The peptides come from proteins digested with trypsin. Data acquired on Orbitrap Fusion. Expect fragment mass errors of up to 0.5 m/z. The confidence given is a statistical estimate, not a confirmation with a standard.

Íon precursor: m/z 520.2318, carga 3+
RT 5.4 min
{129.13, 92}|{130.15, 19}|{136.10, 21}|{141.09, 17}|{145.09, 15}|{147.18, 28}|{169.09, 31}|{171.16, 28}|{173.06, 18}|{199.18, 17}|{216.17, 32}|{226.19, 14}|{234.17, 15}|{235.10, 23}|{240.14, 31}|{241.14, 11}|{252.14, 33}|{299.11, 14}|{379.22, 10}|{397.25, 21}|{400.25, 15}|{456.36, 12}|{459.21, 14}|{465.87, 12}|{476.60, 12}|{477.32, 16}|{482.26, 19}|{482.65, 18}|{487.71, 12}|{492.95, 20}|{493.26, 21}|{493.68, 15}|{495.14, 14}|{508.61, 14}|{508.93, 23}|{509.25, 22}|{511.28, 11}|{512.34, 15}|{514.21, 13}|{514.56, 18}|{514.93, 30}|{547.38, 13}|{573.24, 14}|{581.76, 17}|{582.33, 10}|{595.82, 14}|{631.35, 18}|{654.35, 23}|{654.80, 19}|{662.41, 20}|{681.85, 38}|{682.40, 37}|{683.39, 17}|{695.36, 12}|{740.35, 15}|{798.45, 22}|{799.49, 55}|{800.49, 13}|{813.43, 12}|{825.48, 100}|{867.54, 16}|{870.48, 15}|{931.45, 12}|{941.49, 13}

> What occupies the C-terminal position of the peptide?
K = lysine.

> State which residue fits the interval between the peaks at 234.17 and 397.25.
The separation is 163.08, consistent with tyrosine (Y) at residue mass 163.06.

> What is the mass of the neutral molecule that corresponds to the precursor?
Taking the proton mass 1.00728 off the m/z and then multiplying by 3 gives 1557.674 Da.

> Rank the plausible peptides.
NHTEEEHGIDYSK
Conf.: 0.99

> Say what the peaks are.
129.13 [y1-18]; 136.10 [Y immonium]; 147.18 [y1]; 199.18 [y3^2]; 216.17 [y2-18]; 234.17 [y2]; 235.10 [b2-17]; 252.14 [b2]; 379.22 [y3-18]; 397.25 [y3]; 482.26 [b4]; 512.34 [y4]; 514.56 [p-18^3]; 581.76 [b10^2]; 654.35 [y11^2 or b11-18^2]; 682.40 [y6]; 683.39 [y6 isotope]; 740.35 [b6]

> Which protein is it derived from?
DUF1059 domain-containing protein (Nmar_0266, A9A334), residues 30 to 42.

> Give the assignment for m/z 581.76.
mz=581.76; ion=b10^2; description=the first 10 residues (NHTEEEHGID), charge 2+

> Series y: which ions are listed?
y1, y2, y3, y4 and y6.